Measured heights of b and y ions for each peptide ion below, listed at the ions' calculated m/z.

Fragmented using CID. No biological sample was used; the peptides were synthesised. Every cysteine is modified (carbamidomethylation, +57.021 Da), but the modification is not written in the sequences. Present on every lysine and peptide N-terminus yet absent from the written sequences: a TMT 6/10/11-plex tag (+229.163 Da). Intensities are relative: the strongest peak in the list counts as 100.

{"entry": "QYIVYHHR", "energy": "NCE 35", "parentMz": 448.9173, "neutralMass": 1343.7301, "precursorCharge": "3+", "mz_values": [156.593, 175.119, 225.122, 306.654, 312.178, 356.188, 358.229, 412.730, 494.262, 517.287, 521.292, 585.817, 612.300, 634.376, 711.369, 733.445, 824.453, 896.508, 1033.567], "intensity_values": [2, 49, 21, 42, 43, 30, 19, 13, 13, 25, 83, 42, 100, 87, 57, 60, 2, 17, 8], "label": ["y_2^2", "y_1", "y_3^2", "y_4^2", "y_2", "y_5^2", "b_1", "y_6^2", "y_7^2", "b_6^2", "b_2", "b_7^2", "y_4", "b_3", "y_5", "b_4", "y_6", "b_5", "b_6"]}

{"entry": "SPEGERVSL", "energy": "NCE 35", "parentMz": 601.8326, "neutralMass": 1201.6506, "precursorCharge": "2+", "mz_values": [219.134, 317.202, 318.202, 414.255, 443.735, 474.303, 492.769, 536.285, 543.298, 660.367, 729.362, 789.410, 886.463], "intensity_values": [7, 61, 8, 2, 84, 38, 18, 32, 71, 64, 50, 3, 100], "label": ["y_2", "b_1", "y_3", "b_2", "y_8^2", "y_4", "b_7^2", "b_8^2", "b_3", "y_6", "b_5", "y_7", "y_8"]}

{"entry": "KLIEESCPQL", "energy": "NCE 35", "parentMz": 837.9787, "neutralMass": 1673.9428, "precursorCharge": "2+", "mz_values": [357.213, 517.244, 536.344, 579.860, 587.428, 659.876, 700.512, 708.402, 733.319, 772.431, 813.596, 942.639, 1071.681, 1158.714, 1318.744, 1415.797], "intensity_values": [8, 2, 3, 5, 7, 14, 13, 25, 1, 100, 4, 3, 3, 5, 13, 2], "label": ["y_3", "y_4", "b_5^2", "b_6^2", "b_1", "b_7^2", "b_2", "b_8^2", "y_6", "b_9^2", "b_3", "b_4", "b_5", "b_6", "b_7", "b_8"]}

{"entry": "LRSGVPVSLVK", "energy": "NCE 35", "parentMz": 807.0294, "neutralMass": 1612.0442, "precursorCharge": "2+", "mz_values": [343.254, 371.742, 376.276, 436.294, 469.803, 475.344, 499.355, 513.319, 514.339, 557.855, 569.861, 586.387, 588.428, 619.395, 635.906, 643.409, 675.460, 742.477, 774.529, 839.530, 871.581, 938.598, 970.650, 1025.630, 1027.671, 1114.703, 1138.715, 1237.783, 1270.804], "intensity_values": [11, 2, 86, 1, 4, 35, 16, 12, 4, 6, 16, 5, 17, 12, 14, 8, 36, 56, 78, 2, 100, 17, 7, 12, 17, 30, 25, 52, 4], "label": ["b_1", "b_5^2", "y_1", "y_6^2", "b_7^2", "y_2", "b_2", "b_8^2", "y_8^2", "y_9^2", "b_9^2", "b_3", "y_3", "b_10^2", "y_10^2", "b_4", "y_4", "b_5", "y_5", "b_6", "y_6", "b_7", "y_7", "b_8", "y_8", "y_9", "b_9", "b_10", "y_10"]}

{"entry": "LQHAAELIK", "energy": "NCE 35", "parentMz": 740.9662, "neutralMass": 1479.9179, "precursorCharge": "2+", "mz_values": [340.208, 343.254, 375.727, 376.276, 440.248, 471.313, 489.360, 496.790, 505.813, 569.843, 602.444, 608.372, 679.409, 731.486, 750.446, 802.524, 873.561, 879.489, 992.573, 1010.620, 1105.657, 1138.678], "intensity_values": [1, 51, 5, 100, 8, 71, 49, 10, 5, 4, 66, 61, 77, 85, 23, 95, 87, 75, 62, 96, 88, 37], "label": ["b_4^2", "b_1", "b_5^2", "y_1", "b_6^2", "b_2", "y_2", "b_7^2", "y_7^2", "y_8^2", "y_3", "b_3", "b_4", "y_4", "b_5", "y_5", "y_6", "b_6", "b_7", "y_7", "b_8", "y_8"]}

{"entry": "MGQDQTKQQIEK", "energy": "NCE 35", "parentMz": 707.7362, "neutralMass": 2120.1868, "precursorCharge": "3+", "mz_values": [361.211, 376.276, 418.232, 437.763, 505.318, 546.291, 616.392, 618.402, 624.345, 661.318, 666.916, 688.374, 730.945, 746.461, 752.403, 788.459, 789.376, 808.945, 852.488, 873.466, 874.520, 880.999, 890.424, 1231.777, 1247.682], "intensity_values": [8, 20, 4, 1, 23, 7, 8, 18, 27, 74, 18, 24, 100, 11, 38, 9, 10, 16, 3, 34, 15, 37, 3, 2, 1], "label": ["b_1", "y_1", "b_2", "y_5^2", "y_2", "b_3", "y_6^2", "y_3", "b_7^2", "b_4", "y_7^2", "b_8^2", "y_8^2", "y_4", "b_9^2", "y_9^2", "b_5", "b_10^2", "y_10^2", "b_11^2", "y_5", "y_11^2", "b_6", "y_6", "b_7"]}

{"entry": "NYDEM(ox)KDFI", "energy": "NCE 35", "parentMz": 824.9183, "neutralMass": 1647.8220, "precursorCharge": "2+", "mz_values": [344.213, 507.276, 622.303, 628.323, 685.837, 751.346, 759.371, 898.381, 1027.533, 1142.560, 1305.623], "intensity_values": [6, 3, 40, 3, 100, 12, 23, 7, 19, 3, 3], "label": ["b_1", "b_2", "b_3", "b_6^2", "b_7^2", "b_4", "b_8^2", "b_5", "y_6", "y_7", "y_8"]}

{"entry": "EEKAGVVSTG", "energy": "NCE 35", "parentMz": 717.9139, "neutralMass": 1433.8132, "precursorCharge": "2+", "mz_values": [359.213, 487.290, 488.255, 536.824, 586.358, 629.874, 680.398, 845.513, 916.550, 947.572, 973.572, 1072.640, 1076.615, 1171.709, 1258.741], "intensity_values": [4, 36, 10, 99, 100, 65, 23, 5, 6, 8, 2, 10, 5, 4, 1], "label": ["b_1", "b_5^2", "b_2", "b_6^2", "b_7^2", "b_8^2", "b_9^2", "b_3", "b_4", "y_8", "b_5", "b_6", "y_9", "b_7", "b_8"]}